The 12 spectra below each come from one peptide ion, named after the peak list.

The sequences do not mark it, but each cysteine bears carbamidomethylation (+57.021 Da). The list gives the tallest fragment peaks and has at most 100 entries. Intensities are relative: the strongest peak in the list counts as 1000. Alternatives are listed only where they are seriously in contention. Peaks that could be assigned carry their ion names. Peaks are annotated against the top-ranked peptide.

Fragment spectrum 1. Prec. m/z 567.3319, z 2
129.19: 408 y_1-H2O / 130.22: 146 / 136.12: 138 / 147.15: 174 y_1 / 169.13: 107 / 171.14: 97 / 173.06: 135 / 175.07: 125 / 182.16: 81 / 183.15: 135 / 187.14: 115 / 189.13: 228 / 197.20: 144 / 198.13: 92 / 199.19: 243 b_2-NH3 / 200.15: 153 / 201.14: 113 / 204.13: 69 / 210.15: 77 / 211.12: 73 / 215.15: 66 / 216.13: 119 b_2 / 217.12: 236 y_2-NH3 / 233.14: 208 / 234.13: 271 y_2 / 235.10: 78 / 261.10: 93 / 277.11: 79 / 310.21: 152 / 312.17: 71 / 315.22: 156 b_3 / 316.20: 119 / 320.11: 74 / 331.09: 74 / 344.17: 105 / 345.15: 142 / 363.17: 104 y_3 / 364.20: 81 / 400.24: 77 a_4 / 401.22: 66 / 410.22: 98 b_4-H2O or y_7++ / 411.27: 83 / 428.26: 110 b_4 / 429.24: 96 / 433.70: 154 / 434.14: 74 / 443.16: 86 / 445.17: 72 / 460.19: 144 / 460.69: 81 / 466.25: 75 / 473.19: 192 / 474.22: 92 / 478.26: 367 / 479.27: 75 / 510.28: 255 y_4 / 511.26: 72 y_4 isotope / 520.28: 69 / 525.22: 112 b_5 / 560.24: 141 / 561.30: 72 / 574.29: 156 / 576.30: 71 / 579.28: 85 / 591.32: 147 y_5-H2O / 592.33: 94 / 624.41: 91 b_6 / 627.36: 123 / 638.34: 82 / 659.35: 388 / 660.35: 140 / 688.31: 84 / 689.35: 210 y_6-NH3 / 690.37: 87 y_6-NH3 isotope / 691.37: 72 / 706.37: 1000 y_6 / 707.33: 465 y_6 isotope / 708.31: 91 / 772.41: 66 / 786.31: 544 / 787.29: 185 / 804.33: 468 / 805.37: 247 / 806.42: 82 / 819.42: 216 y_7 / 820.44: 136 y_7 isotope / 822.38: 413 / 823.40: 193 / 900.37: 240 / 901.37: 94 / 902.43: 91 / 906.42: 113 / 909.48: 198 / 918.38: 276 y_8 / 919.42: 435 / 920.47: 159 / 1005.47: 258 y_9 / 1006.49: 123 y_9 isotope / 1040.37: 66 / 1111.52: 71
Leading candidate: KSVLPVFESK - 99%
Precursor mass error: +0.0 ppm
Intensity explained: 34%
Protein: Extracellular ligand-binding receptor (Tery_0130, Q11A49)
Measured neutral mass: 1132.649 Da

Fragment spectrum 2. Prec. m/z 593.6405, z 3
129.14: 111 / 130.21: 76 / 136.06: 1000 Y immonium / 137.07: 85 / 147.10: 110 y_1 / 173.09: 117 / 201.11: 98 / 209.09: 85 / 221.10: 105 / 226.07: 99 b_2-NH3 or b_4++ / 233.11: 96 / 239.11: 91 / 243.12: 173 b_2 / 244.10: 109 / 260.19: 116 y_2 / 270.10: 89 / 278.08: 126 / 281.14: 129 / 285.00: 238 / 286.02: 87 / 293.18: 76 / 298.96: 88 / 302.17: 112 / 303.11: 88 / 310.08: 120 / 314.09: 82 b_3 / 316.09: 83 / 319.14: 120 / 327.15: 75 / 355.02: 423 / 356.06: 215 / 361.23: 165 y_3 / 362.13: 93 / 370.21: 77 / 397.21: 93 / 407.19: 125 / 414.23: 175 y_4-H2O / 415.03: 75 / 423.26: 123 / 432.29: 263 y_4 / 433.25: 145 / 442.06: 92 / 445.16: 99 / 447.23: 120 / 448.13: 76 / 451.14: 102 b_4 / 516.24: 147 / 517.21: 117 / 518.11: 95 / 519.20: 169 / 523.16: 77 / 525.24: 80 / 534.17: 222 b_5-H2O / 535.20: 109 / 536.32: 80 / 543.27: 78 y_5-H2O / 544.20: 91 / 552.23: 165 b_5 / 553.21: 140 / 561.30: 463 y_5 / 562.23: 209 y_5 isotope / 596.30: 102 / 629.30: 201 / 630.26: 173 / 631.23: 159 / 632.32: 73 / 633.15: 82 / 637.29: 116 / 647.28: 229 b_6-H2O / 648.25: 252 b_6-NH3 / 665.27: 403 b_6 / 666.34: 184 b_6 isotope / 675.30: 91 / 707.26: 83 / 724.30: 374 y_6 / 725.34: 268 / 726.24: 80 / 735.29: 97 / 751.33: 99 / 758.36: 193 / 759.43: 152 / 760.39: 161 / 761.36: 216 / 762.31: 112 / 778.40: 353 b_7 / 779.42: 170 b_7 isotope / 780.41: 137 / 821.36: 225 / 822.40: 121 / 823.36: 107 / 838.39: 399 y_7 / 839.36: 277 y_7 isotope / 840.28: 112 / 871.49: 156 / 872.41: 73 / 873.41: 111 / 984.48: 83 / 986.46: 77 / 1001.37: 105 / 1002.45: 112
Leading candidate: NQAHTLLYNYEATIK - 99%
Precursor mass error: -0.1 ppm
Intensity explained: 40%
Protein: Chaperone protein DnaK (dnaK, Q114R4)
Measured neutral mass: 1777.900 Da

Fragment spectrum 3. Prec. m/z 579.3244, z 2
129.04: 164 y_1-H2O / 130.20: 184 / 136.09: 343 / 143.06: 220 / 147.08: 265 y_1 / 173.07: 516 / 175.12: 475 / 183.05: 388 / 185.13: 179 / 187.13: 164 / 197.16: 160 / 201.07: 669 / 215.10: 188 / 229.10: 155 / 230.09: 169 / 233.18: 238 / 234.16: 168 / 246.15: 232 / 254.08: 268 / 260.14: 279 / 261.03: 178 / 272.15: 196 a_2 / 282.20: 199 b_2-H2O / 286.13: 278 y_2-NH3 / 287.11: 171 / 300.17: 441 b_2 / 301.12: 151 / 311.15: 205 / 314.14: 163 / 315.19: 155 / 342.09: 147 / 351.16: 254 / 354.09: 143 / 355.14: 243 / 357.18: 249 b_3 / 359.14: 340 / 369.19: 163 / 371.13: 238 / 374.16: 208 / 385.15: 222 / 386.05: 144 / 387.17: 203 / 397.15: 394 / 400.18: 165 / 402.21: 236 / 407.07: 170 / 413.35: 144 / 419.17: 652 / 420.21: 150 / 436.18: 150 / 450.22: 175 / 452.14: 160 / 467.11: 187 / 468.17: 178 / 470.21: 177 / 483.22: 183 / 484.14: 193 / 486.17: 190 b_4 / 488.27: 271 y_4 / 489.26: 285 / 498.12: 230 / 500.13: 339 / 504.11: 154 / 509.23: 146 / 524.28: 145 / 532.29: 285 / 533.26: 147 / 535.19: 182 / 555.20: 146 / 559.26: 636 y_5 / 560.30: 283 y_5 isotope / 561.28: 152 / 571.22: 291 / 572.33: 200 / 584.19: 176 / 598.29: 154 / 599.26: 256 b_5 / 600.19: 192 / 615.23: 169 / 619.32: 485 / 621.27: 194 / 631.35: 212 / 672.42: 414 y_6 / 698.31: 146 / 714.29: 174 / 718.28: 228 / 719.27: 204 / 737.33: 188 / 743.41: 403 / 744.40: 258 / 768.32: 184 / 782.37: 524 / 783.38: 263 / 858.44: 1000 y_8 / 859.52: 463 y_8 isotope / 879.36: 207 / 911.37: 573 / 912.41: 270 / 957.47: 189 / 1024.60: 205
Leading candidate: WLGELAGQRK - 99%
Precursor mass error: -0.9 ppm
Intensity explained: 21%
Protein: Peptidase M23B (Tery_4572, Q10W26)
Measured neutral mass: 1156.634 Da

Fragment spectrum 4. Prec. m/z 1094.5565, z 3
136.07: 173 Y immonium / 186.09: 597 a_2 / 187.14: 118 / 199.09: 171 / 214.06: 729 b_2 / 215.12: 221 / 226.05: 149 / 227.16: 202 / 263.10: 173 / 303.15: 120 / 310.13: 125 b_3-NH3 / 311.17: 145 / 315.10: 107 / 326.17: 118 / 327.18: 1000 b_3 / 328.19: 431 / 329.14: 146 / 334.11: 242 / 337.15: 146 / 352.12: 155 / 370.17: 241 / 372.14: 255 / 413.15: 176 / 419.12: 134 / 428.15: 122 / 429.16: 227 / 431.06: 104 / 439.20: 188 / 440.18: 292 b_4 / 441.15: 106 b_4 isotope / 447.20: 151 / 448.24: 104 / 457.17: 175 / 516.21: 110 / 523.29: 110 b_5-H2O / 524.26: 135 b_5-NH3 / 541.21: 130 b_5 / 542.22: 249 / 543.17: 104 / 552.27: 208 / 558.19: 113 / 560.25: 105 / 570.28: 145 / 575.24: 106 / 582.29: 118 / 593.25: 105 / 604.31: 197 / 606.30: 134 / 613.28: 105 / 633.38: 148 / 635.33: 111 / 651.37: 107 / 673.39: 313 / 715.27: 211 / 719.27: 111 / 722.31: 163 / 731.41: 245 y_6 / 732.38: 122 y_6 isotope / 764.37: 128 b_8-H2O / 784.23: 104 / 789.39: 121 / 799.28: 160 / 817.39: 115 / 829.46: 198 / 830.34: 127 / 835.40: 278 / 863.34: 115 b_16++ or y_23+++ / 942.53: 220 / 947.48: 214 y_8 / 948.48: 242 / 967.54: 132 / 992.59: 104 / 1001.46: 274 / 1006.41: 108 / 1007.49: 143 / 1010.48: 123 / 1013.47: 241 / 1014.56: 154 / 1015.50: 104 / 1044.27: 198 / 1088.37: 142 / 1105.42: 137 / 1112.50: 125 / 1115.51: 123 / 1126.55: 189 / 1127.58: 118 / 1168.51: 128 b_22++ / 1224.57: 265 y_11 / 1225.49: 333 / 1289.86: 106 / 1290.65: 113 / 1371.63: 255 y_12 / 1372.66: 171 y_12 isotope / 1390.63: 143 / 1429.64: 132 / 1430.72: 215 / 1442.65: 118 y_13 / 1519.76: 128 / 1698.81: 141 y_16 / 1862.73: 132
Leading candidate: NVLITPGSQSIYFYAANAFGGYTDNQTLKK - 90%
Precursor mass error: +2.2 ppm
Intensity explained: 29%
Protein: Aminotransferase (Tery_3688, Q10YC5)
Measured neutral mass: 3280.648 Da

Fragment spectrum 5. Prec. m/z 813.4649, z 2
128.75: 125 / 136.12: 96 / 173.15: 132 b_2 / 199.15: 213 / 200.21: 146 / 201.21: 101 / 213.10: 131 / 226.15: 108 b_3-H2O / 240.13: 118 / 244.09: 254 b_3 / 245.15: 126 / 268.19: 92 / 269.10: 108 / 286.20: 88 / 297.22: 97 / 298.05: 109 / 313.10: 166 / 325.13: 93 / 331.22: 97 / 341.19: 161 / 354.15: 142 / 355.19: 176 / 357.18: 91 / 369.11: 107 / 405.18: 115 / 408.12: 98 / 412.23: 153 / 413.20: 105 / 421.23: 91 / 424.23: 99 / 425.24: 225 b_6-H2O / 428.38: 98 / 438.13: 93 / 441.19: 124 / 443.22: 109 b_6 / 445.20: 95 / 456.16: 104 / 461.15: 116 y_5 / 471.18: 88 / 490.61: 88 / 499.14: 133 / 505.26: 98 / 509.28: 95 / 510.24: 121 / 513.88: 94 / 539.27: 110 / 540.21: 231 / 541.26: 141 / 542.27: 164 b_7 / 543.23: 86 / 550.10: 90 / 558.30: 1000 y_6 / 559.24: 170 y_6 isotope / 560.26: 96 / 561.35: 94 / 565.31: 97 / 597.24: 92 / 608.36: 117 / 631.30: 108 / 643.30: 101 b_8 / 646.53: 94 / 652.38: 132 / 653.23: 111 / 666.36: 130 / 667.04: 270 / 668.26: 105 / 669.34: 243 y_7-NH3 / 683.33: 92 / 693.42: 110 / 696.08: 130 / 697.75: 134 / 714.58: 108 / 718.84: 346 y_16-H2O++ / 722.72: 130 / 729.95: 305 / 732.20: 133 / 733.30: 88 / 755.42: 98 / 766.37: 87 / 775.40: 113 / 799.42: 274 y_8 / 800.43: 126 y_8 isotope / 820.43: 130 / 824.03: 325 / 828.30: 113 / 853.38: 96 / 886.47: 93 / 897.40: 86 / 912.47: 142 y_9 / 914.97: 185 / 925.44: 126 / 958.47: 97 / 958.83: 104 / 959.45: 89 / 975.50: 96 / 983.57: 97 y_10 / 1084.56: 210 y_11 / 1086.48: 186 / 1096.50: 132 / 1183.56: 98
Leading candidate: TAAAAGVTAIIQPGGSLK - 99%
Precursor mass error: +0.3 ppm
Intensity explained: 28%
Protein: Bifunctional purine biosynthesis protein PurH (purH, Q116T4)
Measured neutral mass: 1624.915 Da

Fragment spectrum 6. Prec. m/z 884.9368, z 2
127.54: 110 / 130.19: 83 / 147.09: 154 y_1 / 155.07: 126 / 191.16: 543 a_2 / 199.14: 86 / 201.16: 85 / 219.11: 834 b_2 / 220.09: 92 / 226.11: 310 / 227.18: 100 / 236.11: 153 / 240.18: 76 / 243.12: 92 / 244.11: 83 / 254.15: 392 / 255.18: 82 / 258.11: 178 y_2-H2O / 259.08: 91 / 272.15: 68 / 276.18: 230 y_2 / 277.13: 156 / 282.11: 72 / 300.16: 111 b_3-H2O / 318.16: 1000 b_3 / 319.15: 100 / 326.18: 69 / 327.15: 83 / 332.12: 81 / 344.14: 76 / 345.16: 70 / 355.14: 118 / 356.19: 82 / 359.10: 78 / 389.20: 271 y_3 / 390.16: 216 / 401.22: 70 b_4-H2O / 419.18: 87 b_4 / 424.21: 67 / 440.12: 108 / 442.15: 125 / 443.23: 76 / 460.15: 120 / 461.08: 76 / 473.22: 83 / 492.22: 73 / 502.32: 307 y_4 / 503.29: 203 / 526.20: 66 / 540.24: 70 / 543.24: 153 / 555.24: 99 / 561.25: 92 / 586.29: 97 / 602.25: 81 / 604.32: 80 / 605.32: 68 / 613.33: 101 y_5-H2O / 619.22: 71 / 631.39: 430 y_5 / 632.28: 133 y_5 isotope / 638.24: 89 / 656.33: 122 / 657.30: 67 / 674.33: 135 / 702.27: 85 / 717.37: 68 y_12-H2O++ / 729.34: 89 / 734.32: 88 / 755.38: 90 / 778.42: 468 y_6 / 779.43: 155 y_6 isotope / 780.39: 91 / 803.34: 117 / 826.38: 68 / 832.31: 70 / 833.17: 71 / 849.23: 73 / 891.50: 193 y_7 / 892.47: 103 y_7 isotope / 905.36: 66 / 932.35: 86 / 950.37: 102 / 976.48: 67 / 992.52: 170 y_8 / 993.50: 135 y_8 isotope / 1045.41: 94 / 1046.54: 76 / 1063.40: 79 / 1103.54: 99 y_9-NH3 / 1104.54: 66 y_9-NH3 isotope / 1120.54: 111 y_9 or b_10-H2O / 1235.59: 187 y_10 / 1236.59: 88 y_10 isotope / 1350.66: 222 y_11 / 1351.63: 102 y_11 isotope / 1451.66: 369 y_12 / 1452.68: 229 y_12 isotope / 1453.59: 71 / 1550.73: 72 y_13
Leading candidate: M[+15.9949]AVTDDQTLFELLEK - 99%
Precursor mass error: -0.6 ppm
Intensity explained: 51%
Protein: 3-dehydroquinate synthase (Tery_2977, Q110D9)
Measured neutral mass: 1767.859 Da

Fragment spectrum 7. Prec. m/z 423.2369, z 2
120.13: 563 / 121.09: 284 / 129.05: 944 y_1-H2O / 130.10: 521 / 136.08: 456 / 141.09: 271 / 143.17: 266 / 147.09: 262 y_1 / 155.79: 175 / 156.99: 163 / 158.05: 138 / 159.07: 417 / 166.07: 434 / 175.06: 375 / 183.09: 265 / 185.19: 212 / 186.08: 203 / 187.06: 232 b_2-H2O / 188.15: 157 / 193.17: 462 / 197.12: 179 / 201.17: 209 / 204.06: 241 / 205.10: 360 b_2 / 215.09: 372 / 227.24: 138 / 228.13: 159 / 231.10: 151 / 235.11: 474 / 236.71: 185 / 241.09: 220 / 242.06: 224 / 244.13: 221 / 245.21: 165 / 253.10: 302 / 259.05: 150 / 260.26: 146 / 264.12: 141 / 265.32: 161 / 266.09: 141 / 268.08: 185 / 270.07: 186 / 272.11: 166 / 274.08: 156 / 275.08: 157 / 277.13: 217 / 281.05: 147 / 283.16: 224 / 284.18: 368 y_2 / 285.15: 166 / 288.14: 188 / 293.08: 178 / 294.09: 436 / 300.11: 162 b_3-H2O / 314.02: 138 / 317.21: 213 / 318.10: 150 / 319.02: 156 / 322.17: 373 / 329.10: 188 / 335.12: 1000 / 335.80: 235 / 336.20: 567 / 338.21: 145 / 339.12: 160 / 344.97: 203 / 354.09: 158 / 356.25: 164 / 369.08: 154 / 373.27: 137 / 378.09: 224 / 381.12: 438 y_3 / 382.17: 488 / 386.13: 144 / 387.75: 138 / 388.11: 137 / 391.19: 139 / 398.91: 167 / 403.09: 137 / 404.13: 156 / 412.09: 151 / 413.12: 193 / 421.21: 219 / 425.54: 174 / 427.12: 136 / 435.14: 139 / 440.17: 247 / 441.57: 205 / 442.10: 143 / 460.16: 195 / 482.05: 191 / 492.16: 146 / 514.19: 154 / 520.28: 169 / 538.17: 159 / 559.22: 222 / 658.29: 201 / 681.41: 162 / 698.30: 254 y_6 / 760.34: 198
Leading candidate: FGLFPHK - 90%
Precursor mass error: -0.4 ppm
Intensity explained: 13%
Protein: Glycine betaine/L-proline ABC transporter, ATPase subunit (Tery_4109, Q10XA7)
Measured neutral mass: 844.459 Da

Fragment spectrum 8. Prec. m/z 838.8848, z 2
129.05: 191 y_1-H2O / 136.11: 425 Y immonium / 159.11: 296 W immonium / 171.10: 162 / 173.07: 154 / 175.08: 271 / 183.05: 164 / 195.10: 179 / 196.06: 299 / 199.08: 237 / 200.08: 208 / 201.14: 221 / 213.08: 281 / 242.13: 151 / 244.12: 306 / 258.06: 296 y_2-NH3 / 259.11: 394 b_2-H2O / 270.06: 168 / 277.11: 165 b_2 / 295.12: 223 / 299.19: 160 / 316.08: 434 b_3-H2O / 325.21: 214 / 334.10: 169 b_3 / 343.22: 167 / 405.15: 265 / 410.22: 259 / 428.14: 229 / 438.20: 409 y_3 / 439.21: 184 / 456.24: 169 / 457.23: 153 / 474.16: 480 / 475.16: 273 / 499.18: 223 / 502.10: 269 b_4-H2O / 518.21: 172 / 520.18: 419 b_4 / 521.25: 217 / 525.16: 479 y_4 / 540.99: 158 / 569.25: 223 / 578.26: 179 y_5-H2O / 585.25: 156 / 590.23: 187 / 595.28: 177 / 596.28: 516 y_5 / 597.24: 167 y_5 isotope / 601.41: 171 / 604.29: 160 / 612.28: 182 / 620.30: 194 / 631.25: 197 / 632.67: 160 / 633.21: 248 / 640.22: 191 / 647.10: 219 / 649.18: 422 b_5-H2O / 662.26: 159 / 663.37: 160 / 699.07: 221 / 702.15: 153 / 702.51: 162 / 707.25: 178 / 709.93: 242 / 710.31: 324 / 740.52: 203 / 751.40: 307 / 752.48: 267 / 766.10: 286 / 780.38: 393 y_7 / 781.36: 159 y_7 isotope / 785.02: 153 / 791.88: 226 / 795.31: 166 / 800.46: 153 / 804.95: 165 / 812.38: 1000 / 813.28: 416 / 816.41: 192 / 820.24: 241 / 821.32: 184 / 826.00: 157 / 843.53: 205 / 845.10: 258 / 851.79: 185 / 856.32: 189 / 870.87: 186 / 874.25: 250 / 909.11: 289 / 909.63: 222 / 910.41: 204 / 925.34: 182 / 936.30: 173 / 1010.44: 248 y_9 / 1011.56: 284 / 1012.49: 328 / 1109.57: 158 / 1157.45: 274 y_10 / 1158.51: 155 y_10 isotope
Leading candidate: EM[+15.9949]GWFTEAIASYQK - 99%
Precursor mass error: -0.1 ppm
Intensity explained: 27%
Protein: Glycosyl transferase, family 2 (Tery_3371, Q10Z51)
Measured neutral mass: 1675.755 Da

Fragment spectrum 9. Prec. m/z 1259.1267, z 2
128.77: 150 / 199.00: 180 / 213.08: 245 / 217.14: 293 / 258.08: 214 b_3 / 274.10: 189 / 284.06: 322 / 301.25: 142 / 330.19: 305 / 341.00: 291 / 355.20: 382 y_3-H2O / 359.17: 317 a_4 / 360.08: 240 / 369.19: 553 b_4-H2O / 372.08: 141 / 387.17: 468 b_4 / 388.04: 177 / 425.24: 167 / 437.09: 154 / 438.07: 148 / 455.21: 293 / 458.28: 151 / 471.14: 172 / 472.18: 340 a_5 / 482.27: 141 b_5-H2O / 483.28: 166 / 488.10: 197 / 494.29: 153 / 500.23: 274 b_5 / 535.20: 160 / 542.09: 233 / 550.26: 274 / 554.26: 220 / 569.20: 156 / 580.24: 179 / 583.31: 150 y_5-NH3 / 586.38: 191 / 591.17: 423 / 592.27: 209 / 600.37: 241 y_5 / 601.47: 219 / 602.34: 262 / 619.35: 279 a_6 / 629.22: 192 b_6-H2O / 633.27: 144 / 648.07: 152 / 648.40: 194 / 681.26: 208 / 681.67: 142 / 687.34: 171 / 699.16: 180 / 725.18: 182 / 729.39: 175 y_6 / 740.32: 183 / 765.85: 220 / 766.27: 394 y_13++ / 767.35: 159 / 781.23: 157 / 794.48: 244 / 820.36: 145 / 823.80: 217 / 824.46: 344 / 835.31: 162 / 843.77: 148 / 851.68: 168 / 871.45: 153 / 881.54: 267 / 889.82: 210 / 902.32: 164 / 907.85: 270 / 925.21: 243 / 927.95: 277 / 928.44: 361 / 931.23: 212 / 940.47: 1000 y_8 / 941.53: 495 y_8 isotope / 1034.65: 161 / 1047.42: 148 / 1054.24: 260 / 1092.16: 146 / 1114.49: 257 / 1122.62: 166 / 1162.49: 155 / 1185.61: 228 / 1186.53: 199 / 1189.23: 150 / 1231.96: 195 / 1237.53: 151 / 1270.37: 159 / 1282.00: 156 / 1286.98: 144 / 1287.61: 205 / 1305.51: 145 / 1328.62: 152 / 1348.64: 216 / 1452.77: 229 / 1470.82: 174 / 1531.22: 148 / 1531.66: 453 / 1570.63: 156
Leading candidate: GISEIFPDQPYSQDPNENLILK - 90%
Precursor mass error: -1.8 ppm
Intensity explained: 25%
Protein: Tyrosine--tRNA ligase (tyrS, Q119C0)
Measured neutral mass: 2516.239 Da

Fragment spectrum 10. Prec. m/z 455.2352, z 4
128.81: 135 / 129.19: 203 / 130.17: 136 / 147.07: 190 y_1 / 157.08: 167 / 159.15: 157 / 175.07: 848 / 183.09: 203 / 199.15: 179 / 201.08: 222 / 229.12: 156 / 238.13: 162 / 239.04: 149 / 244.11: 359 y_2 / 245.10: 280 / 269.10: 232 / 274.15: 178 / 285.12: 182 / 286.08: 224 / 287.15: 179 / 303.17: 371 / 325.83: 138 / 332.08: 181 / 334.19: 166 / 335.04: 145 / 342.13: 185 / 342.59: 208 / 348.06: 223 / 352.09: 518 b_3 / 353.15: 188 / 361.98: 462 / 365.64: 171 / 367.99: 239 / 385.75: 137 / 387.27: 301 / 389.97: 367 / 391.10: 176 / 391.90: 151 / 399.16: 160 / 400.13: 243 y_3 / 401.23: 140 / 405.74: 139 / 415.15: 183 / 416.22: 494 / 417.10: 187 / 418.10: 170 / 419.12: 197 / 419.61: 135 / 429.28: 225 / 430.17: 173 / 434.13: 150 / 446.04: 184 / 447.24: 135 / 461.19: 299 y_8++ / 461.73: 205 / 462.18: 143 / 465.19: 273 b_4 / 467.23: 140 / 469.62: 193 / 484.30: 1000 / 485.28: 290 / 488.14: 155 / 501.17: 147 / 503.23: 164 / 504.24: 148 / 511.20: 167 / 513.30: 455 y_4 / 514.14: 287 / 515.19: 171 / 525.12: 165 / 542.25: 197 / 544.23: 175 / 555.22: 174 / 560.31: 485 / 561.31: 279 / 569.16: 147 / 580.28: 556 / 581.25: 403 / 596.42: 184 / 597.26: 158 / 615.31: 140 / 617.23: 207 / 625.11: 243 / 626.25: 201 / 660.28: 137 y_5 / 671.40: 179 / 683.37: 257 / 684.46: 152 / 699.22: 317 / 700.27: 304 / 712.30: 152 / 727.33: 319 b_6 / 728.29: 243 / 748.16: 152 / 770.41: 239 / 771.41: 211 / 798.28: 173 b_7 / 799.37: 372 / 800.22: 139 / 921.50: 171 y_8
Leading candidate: DVHLDFAVSSSM[+15.9949]LRPK - 99%
Precursor mass error: -1.4 ppm
Intensity explained: 13%
Protein: Phosphoglycerate mutase (Tery_2181, Q113B2)
Measured neutral mass: 1816.912 Da

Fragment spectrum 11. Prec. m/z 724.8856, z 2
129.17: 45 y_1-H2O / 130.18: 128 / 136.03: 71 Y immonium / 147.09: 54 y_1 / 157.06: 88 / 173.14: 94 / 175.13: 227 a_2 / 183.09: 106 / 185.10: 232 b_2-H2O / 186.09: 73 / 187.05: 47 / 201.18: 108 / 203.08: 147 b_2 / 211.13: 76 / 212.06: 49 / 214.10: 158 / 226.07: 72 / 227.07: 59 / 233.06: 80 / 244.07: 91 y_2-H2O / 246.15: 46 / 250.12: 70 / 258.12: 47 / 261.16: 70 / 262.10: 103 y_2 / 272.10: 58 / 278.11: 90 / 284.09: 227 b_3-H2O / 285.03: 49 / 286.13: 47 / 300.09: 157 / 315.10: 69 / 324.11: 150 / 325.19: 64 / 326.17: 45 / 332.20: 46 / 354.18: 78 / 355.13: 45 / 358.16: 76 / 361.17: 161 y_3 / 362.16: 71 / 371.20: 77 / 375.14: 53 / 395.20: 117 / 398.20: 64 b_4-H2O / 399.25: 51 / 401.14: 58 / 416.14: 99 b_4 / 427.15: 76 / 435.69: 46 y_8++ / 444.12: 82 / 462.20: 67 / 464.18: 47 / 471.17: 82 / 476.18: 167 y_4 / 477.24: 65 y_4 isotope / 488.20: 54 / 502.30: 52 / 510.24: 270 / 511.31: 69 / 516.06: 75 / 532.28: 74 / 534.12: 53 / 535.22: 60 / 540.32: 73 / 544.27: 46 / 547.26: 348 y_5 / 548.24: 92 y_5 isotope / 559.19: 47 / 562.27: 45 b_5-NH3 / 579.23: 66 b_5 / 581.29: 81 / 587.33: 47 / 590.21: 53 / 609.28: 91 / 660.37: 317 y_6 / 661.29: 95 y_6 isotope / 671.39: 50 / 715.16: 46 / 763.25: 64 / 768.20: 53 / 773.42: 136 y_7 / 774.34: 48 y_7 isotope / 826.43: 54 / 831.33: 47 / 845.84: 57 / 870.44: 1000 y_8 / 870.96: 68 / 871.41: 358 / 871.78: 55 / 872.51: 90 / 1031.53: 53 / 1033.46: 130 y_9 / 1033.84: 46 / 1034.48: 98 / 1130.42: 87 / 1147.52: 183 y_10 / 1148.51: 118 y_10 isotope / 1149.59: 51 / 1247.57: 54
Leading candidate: TTVNYPILADVDK - 99%
Precursor mass error: +0.5 ppm
Intensity explained: 44%
Protein: 1-Cys peroxiredoxin (Tery_5038, Q10UX6)
Measured neutral mass: 1447.757 Da

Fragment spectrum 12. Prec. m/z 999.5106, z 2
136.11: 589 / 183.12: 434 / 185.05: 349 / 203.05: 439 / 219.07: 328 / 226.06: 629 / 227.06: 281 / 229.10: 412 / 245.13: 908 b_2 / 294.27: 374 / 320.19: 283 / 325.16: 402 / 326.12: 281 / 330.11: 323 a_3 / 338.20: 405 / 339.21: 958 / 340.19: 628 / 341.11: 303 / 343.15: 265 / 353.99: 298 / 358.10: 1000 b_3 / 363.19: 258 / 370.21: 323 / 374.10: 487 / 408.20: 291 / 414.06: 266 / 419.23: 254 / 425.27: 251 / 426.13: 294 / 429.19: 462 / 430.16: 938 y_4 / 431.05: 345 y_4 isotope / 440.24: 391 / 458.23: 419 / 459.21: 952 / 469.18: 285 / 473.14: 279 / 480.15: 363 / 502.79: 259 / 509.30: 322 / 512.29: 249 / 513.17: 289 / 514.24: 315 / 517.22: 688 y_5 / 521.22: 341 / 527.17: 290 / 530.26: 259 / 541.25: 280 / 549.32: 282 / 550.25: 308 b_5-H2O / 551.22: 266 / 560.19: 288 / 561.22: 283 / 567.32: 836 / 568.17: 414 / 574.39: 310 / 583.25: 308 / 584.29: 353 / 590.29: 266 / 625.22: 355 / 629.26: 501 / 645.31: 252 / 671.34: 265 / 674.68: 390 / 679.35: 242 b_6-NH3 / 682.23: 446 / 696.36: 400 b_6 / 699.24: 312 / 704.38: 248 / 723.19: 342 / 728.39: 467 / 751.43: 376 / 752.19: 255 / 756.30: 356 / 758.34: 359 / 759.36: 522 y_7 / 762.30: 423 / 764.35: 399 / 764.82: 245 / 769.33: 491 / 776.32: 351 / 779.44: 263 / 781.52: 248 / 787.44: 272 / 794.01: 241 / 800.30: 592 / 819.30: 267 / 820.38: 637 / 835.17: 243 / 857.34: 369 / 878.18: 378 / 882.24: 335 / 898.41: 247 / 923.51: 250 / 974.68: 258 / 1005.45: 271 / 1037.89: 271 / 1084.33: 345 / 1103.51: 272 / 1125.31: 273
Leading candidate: EDLIPQILDMAEISPISN - 90%
Precursor mass error: +2.0 ppm
Intensity explained: 15%
Protein: Methylenetetrahydrofolate reductase (Tery_4692, Q10VR8)
Measured neutral mass: 1997.007 Da

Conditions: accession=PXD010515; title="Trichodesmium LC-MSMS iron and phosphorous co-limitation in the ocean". The sample material stems from Trichodesmium erythraeum IMS101. Experimental condition: strain: IMS101. Enzyme: trypsin. These spectra were measured on Orbitrap Fusion. Low-resolution MS/MS; allow 0.5 m/z on fragment masses.